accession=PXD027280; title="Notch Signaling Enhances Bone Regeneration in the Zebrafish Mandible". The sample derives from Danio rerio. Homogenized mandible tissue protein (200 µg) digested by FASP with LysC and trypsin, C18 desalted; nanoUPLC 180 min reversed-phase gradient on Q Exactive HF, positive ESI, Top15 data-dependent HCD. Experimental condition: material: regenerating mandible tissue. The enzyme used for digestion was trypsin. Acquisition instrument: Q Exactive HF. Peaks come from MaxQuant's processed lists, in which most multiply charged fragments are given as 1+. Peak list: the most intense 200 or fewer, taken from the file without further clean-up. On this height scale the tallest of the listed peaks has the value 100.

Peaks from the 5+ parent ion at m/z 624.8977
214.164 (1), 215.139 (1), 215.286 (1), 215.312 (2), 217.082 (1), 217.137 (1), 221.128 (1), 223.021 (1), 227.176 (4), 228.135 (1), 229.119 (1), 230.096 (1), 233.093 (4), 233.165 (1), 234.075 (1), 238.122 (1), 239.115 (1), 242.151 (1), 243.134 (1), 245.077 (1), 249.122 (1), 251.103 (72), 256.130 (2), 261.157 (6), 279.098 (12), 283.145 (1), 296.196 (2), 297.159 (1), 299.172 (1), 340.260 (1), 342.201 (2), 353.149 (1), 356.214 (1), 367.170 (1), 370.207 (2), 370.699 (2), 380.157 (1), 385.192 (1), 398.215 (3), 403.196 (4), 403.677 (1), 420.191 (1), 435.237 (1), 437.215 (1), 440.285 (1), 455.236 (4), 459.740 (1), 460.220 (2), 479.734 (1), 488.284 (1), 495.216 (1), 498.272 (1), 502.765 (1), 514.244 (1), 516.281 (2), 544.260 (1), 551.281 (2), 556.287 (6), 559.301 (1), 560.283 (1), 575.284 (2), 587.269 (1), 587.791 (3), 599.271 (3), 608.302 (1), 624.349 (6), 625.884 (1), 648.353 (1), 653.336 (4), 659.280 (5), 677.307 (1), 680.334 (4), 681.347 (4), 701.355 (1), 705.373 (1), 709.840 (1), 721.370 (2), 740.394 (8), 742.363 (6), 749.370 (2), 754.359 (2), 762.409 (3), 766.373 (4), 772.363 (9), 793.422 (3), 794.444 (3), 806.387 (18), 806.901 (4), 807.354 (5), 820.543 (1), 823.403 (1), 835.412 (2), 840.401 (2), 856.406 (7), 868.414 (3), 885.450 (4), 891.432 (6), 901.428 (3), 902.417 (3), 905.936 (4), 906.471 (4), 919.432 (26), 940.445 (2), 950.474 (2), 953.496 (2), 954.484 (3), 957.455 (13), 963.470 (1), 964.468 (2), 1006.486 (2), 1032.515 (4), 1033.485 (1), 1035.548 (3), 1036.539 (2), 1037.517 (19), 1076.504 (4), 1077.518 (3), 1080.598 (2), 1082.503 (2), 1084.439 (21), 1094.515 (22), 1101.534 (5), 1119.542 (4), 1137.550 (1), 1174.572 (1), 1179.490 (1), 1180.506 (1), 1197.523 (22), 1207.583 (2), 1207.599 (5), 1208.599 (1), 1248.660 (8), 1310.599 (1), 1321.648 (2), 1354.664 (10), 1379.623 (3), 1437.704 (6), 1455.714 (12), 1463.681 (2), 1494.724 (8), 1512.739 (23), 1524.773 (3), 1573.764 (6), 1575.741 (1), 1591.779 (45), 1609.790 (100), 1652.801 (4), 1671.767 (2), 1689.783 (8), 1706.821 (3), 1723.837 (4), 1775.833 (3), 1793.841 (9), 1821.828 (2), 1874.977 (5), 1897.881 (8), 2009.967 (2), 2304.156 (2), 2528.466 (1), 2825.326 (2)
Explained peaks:
261.157,y3+ +GGK
398.215,y4+ +H
455.236,y5+ +G
556.287,y6+ +T
742.363,y7+ +W
856.406,y8+ +N
957.455,y9+ +T
1094.515,y10+ +H
1207.599,y11+ +I
1354.664,y12+ +F
1455.714,y13+ +T
1512.739,y14+ +G
1609.790,y15+ +P
1723.837,y16+ +N
575.284,y16+++
905.936,y17++ +S
279.098,b2+ +DY
1084.439,b9+
1197.523,b10+ +L
599.271,b10++
1310.599,b11+ +L
1082.503,b19++
420.191,y8-NH3++
1076.504,y10-H2O+
1437.704,y13-H2O+
1494.724,y14-H2O+
1591.779,y15-H2O+
1706.821,y16-NH3+
1793.841,y17-NH3+
2825.326,y26-NH3+
1379.623,b12-H2O+
251.103,a2+
215.139,internal EL-CO
221.128,internal TF-CO
227.176,internal LL
239.115,internal HT
243.134,internal EL
249.122,internal TF
256.130,internal PGT
367.170,internal GAHT
403.196,internal PGTF
516.281,internal PGTFI
1208.599,y11+ isotope
Hits:
1. DYFGAHTYELLSNPGTFIHTNWTGHGGK	almost certain
Modified residues: none; Formula: C143H198N38O42; Monoisotopic mass: 3119.4526 Da; Error: -0.1 ppm; Share of listed intensity explained: 59%; Organism: Danio rerio; Neutral mass: 3119.452 Da; Residues the ladder does not order: D1-Y2, F3-E9, G26-K28